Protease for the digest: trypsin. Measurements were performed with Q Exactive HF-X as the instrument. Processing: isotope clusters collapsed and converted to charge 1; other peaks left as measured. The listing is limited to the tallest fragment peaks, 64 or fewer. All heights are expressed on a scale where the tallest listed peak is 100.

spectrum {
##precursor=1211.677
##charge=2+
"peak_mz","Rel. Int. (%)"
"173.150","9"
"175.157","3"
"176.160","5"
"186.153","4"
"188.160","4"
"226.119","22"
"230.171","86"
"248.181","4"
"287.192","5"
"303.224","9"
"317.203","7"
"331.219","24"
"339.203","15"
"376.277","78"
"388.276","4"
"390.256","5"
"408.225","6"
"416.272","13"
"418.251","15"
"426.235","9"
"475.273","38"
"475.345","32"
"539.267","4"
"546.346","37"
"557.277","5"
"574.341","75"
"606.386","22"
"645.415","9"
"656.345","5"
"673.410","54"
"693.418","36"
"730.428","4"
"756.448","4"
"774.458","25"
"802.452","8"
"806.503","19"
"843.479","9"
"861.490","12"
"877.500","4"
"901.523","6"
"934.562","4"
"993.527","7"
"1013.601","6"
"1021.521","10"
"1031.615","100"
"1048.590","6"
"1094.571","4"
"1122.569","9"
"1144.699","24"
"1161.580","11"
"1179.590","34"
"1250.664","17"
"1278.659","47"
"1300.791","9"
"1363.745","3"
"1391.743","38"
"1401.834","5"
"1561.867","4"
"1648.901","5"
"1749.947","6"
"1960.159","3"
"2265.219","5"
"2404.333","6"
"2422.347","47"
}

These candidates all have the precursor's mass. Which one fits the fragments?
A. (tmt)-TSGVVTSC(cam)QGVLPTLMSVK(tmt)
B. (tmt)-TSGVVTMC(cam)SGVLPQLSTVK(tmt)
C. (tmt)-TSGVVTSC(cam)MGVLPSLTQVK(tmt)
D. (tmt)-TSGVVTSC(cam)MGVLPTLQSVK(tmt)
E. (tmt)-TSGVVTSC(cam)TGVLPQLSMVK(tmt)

E, that is, (tmt)-TSGVVTSC(cam)TGVLPQLSMVK(tmt).

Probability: 99%
Peak labels: y7 = 1031.615 | intact tag = 230.171 | y1 = 376.277 | b4 = 574.341 | b5 = 673.410 | b11 = 1278.659 | precursor = 2422.347 | b3 = 475.273 | b12 = 1391.743 | a4 = 546.346 | y4 = 693.418 | b10 = 1179.590 | y2 = 475.345 | b6 = 774.458 | b1 = 331.219 | y8 = 1144.699 | y3 = 606.386 | internal-PQ = 226.119 | y5 = 806.503 | a11 = 1250.664 | b2 = 418.251 | internal-LPQ = 339.203 | b7 = 861.490 | b10-H2O = 1161.580 | b8 = 1021.521 | b7-H2O = 843.479 | b9 = 1122.569 | a5 = 645.415 | a1 = 303.224 | y10 = 1300.791 | internal-PQLS = 426.235 | a8 = 993.527 | y14 = 1749.947 | y7-H2O = 1013.601 | y13 = 1648.901 | y11 = 1401.834 | internal-PQLSMV = 656.345 | a2 = 390.256 | internal-PQLSM = 557.277 | b6-H2O = 756.448 | y6 = 934.562 | y12 = 1561.867 | a9 = 1094.571 | a12 = 1363.745